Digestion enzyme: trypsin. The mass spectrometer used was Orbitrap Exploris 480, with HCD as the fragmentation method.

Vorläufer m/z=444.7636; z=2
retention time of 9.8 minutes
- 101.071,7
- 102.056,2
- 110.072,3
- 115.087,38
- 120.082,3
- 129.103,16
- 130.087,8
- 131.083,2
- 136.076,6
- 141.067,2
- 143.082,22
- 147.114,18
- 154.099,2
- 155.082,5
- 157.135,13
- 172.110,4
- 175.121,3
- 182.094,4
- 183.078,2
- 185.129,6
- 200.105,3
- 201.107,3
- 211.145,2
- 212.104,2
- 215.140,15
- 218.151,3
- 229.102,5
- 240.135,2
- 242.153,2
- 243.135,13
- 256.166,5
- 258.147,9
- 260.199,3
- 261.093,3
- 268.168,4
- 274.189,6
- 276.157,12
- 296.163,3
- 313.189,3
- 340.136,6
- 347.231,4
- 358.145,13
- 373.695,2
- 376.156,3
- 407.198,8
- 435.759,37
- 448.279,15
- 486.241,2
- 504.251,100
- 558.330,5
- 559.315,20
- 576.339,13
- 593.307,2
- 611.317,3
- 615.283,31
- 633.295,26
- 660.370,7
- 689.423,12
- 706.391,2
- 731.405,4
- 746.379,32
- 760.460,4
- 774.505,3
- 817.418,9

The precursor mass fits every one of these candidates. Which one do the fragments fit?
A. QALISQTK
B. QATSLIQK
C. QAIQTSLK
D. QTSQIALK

Option C. In terms of matched b and y ions, the counts are 6 for A, 4 for B, 9 for C and 3 for D.

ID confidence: 99%
Peaks accounted for: 435.759 prec-H2O++, 559.315 y5-NH3, 147.114 y1, 129.103 y1-H2O, 448.279 y4, 576.339 y5, 689.423 y6, 130.087 y1-NH3, 101.071 a1, 558.330 y5-H2O, 182.094 b2-H2O, 347.231 y3, 760.460 y7, 172.110 a2, 260.199 y2, 296.163 b3-NH3, 611.317 b6-H2O, 200.105 b2, 313.189 b3, 183.078 b2-NH3